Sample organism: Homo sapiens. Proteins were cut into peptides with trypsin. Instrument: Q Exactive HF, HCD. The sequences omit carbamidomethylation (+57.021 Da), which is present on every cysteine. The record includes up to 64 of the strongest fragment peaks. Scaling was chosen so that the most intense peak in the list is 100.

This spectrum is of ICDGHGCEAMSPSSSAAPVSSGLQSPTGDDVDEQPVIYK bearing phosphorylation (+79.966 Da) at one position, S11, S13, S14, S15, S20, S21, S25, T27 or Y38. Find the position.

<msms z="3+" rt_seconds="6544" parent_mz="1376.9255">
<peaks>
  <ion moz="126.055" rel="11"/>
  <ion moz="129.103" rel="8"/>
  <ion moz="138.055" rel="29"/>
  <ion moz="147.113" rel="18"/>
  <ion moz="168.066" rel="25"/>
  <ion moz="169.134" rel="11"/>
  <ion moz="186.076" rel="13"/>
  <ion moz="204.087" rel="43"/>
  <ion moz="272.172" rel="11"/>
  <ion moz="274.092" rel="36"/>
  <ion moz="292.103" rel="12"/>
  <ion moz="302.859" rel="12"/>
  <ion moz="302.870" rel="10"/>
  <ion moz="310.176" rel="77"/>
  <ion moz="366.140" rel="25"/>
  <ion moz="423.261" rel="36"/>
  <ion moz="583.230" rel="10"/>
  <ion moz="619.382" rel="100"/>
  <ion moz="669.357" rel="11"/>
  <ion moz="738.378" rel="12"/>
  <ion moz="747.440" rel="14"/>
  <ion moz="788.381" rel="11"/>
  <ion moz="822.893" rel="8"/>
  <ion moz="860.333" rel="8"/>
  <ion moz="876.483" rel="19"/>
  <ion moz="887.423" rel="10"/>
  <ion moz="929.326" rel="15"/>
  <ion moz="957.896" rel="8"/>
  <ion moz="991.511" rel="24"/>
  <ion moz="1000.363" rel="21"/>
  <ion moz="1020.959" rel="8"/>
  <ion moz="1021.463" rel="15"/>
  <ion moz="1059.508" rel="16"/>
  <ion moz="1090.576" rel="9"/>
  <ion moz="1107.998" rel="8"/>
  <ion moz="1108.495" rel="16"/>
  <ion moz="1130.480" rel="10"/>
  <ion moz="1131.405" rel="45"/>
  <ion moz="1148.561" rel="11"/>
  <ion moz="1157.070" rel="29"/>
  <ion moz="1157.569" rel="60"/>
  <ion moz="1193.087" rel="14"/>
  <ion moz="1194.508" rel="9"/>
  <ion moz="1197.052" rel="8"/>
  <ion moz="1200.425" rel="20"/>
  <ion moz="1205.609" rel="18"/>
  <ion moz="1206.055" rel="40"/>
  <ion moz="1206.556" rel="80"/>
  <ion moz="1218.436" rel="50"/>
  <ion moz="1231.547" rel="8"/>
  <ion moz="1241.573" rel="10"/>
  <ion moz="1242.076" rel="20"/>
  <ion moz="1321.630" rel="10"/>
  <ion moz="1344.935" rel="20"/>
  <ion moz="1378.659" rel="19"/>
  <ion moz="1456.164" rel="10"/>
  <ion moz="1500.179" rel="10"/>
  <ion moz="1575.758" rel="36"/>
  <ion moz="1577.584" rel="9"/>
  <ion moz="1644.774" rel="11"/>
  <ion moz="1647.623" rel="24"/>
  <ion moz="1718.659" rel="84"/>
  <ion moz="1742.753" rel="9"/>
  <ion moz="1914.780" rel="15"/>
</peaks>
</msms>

Ion(s) y14++ at 788.381 and y14 at 1575.758: match for S25, no match for T27. Take y18++ at 1020.959 and y15 at 1742.753: this evidence fits S25 and not S21. ion(s): y18++ at 1020.959 and y15 at 1742.753 | fits: S25 | does not fit: S20. The modification lies on S25, hence ICDGHGCEAMSPSSSAAPVSSGLQS[Phospho]PTGDDVDEQPVIYK.

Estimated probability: 0.99
Labelled peaks:
y1-H2O: 129.10
y1: 147.11
y2: 310.18
y3: 423.26
b5: 583.23
y5: 619.38
y6: 747.44
y14++: 788.38
y15-H3PO4++: 822.89
y7: 876.48
b8: 929.33
b19++: 957.90
y8: 991.51
b9: 1000.36
y18++: 1020.96
y18++ iso1: 1021.46
y9: 1090.58
y20++: 1108.00
y20++ iso1: 1108.50
b10: 1131.41
y22-H3PO4++: 1157.07
y22-H3PO4++ iso1: 1157.57
y22-H2O++: 1197.05
b11-H2O: 1200.43
y10: 1205.61
y22++: 1206.06
y22++ iso1: 1206.56
b11: 1218.44
y23++: 1241.57
y23++ iso1: 1242.08
y28++: 1456.16
y14: 1575.76
y15-H3PO4: 1644.77
b16: 1647.62
b17: 1718.66
y15: 1742.75
b19: 1914.78